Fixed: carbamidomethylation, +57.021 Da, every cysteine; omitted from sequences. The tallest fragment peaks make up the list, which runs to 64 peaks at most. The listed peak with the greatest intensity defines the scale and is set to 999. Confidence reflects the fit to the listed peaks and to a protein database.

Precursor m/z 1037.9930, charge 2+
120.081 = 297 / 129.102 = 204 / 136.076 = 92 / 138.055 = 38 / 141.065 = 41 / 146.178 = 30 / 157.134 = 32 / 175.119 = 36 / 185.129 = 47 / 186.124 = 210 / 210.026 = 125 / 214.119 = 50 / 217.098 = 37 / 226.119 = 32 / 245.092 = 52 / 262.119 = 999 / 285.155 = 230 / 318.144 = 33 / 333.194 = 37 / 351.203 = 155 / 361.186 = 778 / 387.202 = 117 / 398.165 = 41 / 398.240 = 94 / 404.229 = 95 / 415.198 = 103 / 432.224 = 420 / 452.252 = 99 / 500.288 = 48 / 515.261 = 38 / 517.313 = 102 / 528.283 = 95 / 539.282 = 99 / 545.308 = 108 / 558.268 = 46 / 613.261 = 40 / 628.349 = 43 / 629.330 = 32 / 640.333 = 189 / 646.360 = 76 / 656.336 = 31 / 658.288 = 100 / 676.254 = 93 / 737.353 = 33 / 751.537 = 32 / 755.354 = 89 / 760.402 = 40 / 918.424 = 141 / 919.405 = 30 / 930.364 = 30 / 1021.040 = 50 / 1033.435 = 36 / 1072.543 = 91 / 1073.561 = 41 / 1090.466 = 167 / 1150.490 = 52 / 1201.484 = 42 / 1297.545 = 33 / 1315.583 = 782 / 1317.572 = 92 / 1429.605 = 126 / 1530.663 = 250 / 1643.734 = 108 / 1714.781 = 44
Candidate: FNVAITNPQGDYDTSTGKF
Est. probability: 99%
Other candidates: n/a
Mods: none; Calculated monoisotopic mass: 2073.9643 Da; Share of listed intensity explained: 84%; Backbone bonds with an ion: 14 of 18; Termini: one end was not made by the enzyme
Assignments: [(120.08, "imm. F"), (136.08, "imm. Y"), (157.13, "internal AI-CO"), (185.13, "internal AI"), (186.12, "internal GK"), (214.12, "internal NV"), (226.12, "internal PQ"), (245.09, "b2-NH3"), (262.12, "b2"), (285.16, "internal NVA"), (333.19, "a3"), (351.20, "y3"), (361.19, "b3"), (398.17, "internal PQGD"), (398.24, "internal NVAI"), (404.23, "a4"), (415.20, "b4-NH3"), (432.22, "b4"), (452.25, "y4"), (517.31, "a5"), (528.28, "b5-NH3"), (539.28, "y5"), (545.31, "b5"), (628.35, "b6-H2O"), (629.33, "b6-NH3"), (640.33, "y6"), (646.36, "b6"), (658.29, "y12²⁺"), (676.25, "internal PQGDYD"), (737.35, "y7-H2O"), (755.35, "y7"), (760.40, "b7"), (918.42, "y8"), (1033.44, "y9"), (1090.47, "y10"), (1201.48, "y11-NH3"), (1297.55, "y12-H2O"), (1315.58, "y12"), (1429.61, "y13"), (1530.66, "y14"), (1643.73, "y15"), (1714.78, "y16")]

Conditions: The sample analysed here came from Felis catus. Sample conditions: strain: domestic short hair; material: kidney; health: AA amyloidosis with renal failure; setting: animal shelter. The proteins were cleaved with trypsin. Data were collected with HCD fragmentation on Q Exactive.